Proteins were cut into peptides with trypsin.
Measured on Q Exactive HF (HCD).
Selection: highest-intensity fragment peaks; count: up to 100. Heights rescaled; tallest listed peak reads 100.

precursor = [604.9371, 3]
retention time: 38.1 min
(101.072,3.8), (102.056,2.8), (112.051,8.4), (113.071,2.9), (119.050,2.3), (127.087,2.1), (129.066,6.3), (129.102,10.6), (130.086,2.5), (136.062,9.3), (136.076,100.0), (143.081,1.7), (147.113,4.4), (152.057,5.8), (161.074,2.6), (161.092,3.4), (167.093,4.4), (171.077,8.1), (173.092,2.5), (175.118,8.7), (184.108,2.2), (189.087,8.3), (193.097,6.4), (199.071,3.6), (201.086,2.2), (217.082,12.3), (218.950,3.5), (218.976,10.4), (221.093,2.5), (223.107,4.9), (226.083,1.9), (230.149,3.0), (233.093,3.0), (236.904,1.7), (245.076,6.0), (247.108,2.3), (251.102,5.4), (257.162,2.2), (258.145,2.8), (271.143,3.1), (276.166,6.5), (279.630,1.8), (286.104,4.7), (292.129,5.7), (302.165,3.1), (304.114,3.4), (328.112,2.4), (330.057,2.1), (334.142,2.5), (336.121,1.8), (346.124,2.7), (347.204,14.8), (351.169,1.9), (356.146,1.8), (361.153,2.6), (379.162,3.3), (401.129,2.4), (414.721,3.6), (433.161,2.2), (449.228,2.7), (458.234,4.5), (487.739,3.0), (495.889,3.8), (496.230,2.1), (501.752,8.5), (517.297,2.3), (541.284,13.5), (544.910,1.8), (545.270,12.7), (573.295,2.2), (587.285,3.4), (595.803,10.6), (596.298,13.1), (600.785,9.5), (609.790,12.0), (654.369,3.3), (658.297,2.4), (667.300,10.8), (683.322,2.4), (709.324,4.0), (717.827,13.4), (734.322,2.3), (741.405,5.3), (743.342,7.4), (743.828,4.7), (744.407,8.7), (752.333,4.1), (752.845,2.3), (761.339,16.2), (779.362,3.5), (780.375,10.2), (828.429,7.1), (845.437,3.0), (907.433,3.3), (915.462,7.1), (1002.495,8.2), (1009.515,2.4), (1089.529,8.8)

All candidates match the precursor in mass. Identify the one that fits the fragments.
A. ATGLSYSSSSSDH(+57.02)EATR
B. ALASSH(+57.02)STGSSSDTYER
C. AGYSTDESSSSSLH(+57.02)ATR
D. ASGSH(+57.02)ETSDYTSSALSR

Best fit: C

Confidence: fairly confident
Peak labels: 101.072: a2, 102.056: imm(E), 129.066: b2, 136.076: imm(Y), 161.092: internal-ST-CO, 171.077: internal-ST-H2O, 173.092: internal-AT, 175.118: y1, 189.087: internal-ST, 193.097: internal-GY-CO, 199.071: internal-TD-H2O, 217.082: internal-TD, 221.093: internal-GY, 223.107: internal-YS-CO, 233.093: internal-YS-H2O, 245.076: internal-DE, 251.102: internal-YS, 271.143: y4 2+, 276.166: y2, 286.104: internal-STD-H2O, 292.129: b3, 304.114: internal-STD, 328.112: internal-TDE-H2O, 346.124: internal-TDE, 347.204: y3, 351.169: a4, 361.153: b4-H2O, 379.162: b4, 414.721: y7 2+, 449.228: y8-H2O 2+, 458.234: y8 2+, 501.752: y9 2+, 541.284: y4, 545.270: y10 2+, 600.785: y11-H2O 2+, 609.790: y11 2+, 654.369: y5, 658.297: y12-H2O 2+, 667.300: y12 2+, 709.324: y13-NH3 2+, 717.827: y13 2+, 741.405: y6, 752.333: y14-H2O 2+, 761.339: y14 2+, 828.429: y7, 915.462: y8, 1002.495: y9, 1089.529: y10